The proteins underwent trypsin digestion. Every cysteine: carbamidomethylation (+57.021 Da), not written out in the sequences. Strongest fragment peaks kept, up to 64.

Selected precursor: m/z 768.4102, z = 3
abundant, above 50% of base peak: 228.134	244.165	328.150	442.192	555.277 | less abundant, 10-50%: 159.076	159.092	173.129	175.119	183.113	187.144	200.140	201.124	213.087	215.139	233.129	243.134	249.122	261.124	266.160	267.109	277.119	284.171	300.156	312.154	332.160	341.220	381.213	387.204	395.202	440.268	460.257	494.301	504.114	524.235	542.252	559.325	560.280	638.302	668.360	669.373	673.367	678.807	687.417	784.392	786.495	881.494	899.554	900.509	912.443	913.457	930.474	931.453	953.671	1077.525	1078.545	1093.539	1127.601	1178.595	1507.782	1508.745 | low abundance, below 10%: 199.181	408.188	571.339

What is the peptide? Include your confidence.
(+42.01)-GDLNLLKPYAVFEQLFEHK
Confidence in the match: 0.99
Other candidates: n/a

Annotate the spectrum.
555.277 = b5, 442.192 = b4, 328.150 = b3, 284.171 = y2, 784.392 = y6-NH3, 1077.525 = y8, 930.474 = y7, 673.367 = y5, 560.280 = y4, 460.257 = int(KPYA), 300.156 = a3, 332.160 = int(PYA), 395.202 = y3-H2O, 668.360 = b6, 1127.601 = b10, 341.220 = int(LNL), 266.160 = y2-H2O, 912.443 = y7-H2O